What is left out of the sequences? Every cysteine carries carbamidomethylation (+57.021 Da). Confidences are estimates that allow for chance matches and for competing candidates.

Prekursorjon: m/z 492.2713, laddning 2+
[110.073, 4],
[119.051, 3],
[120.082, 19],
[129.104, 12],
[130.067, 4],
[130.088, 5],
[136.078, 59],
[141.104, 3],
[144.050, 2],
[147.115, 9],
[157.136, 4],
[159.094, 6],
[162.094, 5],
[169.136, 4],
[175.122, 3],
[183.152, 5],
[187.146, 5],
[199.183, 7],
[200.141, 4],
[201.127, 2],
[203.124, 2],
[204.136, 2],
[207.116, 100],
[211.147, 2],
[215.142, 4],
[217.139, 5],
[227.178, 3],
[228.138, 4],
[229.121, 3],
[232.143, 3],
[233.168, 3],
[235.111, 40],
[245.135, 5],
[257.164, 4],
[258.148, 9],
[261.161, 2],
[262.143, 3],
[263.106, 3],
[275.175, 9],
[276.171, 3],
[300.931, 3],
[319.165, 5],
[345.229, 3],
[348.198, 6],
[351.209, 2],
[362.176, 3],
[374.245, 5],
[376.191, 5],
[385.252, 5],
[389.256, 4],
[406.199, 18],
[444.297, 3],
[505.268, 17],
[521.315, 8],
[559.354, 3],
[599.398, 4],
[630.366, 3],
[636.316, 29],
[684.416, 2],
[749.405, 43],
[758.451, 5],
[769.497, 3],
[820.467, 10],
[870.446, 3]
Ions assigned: 147.115 (y1), 275.175 (y2), 374.245 (y3), 521.315 (y4), 261.161 (y4^2+), 820.467 (y7), 235.111 (b2), 348.198 (b3), 129.104 (y1-H2O), 130.088 (y1-NH3), 257.164 (y2-H2O), 258.148 (y2-NH3), 207.116 (a2), 200.141 (VQ-CO internal), 201.127 (ID-CO internal), 228.138 (VQ internal), 229.121 (ID internal), 263.106 (DF internal), 362.176 (DFV internal), 376.191 (IDF internal), 120.082 (immonium F), 136.078 (immonium Y)
Best candidate: YAIDFVQK
Confidence in the match: confident, 99%
PTMs: none; Calculated mass: 982.5124 Da; Matched intensity: 57%; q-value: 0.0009; Protein match: Transglutaminase family protein (RAK27_00225, A0AAW9JTR6); Position in protein: 293-300; Measured neutral mass: 982.528 Da

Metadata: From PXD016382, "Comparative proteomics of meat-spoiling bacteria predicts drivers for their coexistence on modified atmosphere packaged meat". The sample: material: bacterial cells; medium: meat simulation medium; time: exponential growth phase. For digestion, trypsin was used. Spectra from Q Exactive HF-X, fragmentation method HCD.